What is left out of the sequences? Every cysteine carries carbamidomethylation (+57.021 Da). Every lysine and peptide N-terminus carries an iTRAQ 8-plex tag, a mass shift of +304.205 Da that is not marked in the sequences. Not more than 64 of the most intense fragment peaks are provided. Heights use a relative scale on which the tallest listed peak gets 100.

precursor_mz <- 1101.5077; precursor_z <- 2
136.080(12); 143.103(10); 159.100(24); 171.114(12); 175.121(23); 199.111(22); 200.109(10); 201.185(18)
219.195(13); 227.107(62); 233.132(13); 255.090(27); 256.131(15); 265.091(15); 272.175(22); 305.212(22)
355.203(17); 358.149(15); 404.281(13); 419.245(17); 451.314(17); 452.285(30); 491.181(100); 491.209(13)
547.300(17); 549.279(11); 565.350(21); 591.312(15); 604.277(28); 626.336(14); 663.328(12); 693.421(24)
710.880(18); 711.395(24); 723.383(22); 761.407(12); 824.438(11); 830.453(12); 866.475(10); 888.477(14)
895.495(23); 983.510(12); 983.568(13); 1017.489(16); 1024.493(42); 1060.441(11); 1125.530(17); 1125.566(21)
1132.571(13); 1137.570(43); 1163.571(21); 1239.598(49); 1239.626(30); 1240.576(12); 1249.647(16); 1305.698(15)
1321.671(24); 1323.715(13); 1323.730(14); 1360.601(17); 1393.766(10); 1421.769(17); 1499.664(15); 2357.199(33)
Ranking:
#1 FLQMADDNPYVIPEMD (75%)
#2 another sequence or form (25%)
Labelled peaks: 305.212 (whole tag), 452.285 (b1), 491.181 (y4), 693.421 (b3), 895.495 (b5), 1125.566 (b7), 1239.598 (b8)

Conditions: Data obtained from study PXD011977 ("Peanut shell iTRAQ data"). The sample derives from Arachis hypogaea. Recorded for this sample: run type: fraction series; material: shell; extract: high-pH reversed-phase peptide fraction; itraq channels: mixed treatment conditions. Protease: trypsin. Analysis was carried out on TripleTOF 5600.